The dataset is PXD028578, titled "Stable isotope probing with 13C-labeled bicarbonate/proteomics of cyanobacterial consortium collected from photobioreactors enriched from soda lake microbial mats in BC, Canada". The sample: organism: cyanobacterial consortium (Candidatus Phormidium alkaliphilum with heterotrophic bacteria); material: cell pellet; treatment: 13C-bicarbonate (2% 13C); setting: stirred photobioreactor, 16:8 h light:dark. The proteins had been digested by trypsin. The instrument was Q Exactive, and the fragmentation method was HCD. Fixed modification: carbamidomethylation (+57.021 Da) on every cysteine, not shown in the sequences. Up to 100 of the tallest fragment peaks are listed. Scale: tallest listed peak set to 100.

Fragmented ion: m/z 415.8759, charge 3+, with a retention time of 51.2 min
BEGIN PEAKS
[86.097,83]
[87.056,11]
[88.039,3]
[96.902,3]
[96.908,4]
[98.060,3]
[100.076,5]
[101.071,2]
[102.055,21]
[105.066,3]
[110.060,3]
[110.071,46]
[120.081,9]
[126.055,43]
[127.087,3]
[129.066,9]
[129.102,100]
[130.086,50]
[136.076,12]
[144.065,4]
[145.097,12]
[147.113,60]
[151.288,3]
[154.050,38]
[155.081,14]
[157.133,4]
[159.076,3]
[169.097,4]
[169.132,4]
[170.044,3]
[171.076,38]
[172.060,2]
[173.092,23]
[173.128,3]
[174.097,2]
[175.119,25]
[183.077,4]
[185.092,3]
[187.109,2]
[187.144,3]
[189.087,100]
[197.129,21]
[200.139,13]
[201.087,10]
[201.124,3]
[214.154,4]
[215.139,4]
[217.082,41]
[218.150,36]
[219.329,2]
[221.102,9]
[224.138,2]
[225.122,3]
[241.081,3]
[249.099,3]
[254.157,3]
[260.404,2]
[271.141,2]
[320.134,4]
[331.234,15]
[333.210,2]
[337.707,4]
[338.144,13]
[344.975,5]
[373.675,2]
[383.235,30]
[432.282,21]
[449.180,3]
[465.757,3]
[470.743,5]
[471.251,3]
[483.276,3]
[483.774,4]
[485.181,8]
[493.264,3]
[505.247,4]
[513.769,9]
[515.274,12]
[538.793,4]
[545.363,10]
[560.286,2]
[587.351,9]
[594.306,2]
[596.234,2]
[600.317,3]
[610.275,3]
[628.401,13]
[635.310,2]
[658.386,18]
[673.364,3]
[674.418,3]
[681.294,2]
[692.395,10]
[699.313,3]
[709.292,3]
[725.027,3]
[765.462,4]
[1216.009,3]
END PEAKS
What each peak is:
m/z 86.097: immonium L/I
m/z 102.055: immonium E
m/z 110.071: immonium H
m/z 129.102: y1-H2O+
m/z 130.086: y1-NH3+
m/z 147.113: y1+
m/z 173.092: internal EA-CO
m/z 174.097: internal EA-CO isotope
m/z 183.077: internal EA-H2O
m/z 187.144: internal IT-CO
m/z 189.087: a2+
m/z 197.129: internal IT-H2O
m/z 200.139: y2-H2O+
m/z 201.087: internal EA
m/z 201.124: y2-NH3+
m/z 215.139: internal IT
m/z 217.082: b2+
m/z 218.150: y2+
m/z 320.134: internal AEH-H2O
m/z 331.234: y3+
m/z 338.144: internal AEH
m/z 432.282: y4+
m/z 483.276: y9-CH4SO++
m/z 485.181: internal AEHM(+15.99)
m/z 515.274: y9++
m/z 545.363: y5+
m/z 628.401: y6-CH4SO+
m/z 692.395: y6+
m/z 765.462: y7-CH4SO+
Top hit: SEAEHM(+15.99)ITLAK
Assignment confidence: 99%
Competing matches: none
Matched intensity: 62%
Cleavages seen: 7 of 10
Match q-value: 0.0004
Measured neutral mass: 1244.606 Da
Order taken from the database: S1-E2, A3-H5